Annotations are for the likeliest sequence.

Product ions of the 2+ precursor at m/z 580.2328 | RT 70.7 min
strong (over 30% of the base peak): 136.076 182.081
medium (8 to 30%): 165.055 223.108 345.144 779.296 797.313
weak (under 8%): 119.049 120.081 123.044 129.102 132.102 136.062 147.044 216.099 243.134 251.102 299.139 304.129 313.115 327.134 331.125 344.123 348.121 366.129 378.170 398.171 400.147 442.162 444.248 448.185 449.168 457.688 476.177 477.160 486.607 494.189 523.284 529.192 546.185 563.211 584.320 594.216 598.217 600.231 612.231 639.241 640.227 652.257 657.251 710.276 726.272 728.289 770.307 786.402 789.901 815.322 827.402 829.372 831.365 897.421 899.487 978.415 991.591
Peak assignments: {"182.081": "y(1) +Y", "345.144": "y(2) +Y", "216.099": "b(2) +QS", "331.125": "b(3) +D", "494.189": "b(4) +Y", "657.251": "b(5) +Y", "728.289": "b(6) +A", "815.322": "b(7) +S", "327.134": "y(2)-H2O", "313.115": "b(3)-H2O", "476.177": "b(4)-H2O", "477.160": "b(4)-NH3", "639.241": "b(5)-H2O", "640.227": "b(5)-NH3", "710.276": "b(6)-H2O", "797.313": "b(7)-H2O", "223.108": "SY-CO internal", "251.102": "SY internal", "348.121": "SDY-H2O internal", "366.129": "SDY internal", "398.171": "YYA internal", "442.162": "DYY internal", "529.192": "SDYY internal", "136.076": "imm. Y"}
ID: QSDYYASYY
Posterior probability: 0.99
Alternatives: -
Modifications: none | Molecular formula: C54H66N10O19 | Calculated mass: 1158.4506 Da | Mass error: +0.4 ppm | Cleavages seen: 7 of 8

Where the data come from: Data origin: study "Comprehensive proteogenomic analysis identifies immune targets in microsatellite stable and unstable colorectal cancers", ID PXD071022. Sampled organism(s): Homo sapiens. Experimental condition: material: primary tumor tissue (colon); clinical group: colorectal adenocarcinoma; extract: HLA class I peptides (W6/32 immunoprecipitation). The spectra come from peptides that were not subjected to protease digestion. Mass spectrometer: Orbitrap Ascend.